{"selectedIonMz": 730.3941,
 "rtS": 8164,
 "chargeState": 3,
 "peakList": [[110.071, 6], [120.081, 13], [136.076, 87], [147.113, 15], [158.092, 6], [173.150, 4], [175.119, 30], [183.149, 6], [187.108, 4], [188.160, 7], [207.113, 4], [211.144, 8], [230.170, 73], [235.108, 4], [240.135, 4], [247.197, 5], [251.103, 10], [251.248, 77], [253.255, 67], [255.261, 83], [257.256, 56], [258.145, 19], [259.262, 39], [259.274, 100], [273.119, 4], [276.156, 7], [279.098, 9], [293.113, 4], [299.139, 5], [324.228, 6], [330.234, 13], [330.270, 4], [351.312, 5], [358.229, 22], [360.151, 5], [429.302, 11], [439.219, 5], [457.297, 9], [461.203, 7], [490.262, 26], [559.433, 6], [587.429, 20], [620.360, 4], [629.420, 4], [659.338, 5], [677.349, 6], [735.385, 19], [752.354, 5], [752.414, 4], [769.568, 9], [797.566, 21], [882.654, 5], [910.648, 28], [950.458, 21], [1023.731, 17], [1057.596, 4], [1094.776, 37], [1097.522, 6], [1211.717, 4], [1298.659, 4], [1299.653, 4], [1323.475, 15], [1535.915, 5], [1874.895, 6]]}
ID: [+229.1629]-QVYDK[+229.1629]FPTFDLSDR 0.99
Modifications: a TMT 6/10/11-plex tag on the N-terminus and a TMT 6/10/11-plex tag on K5; Monoisotopic mass: 2188.1570 Da; Mass error: +1.6 ppm; Bond coverage: 9 of 13; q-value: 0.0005; Protein match: Protein DEK (MGAL_10B037649, A0A8B6DCF7); Taxon: Mytilus galloprovincialis
What each peak is:
- 175.119: y1
- 490.262: y4
- 752.354: y6
- 950.458: y8
- 1097.522: y9
- 358.229: b1
- 457.297: b2
- 620.360: b3
- 735.385: b4
- 158.092: y1-NH3
- 273.119: y2-NH3
- 360.151: y3-NH3
- 330.234: a1
- 429.302: a2
- 461.203: internal PTFD
- 120.081: imm F
- 136.076: imm Y
- 230.170: intact tag

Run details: Species: Mytilus galloprovincialis. Recorded for this sample: run type: fraction series; material: hemocytes; tmt mix: 5 control and 5 Vibrio splendidus infected pools; fraction: high pH fraction 6. Enzyme used for proteolysis: trypsin. Data were collected on LTQ Orbitrap Elite.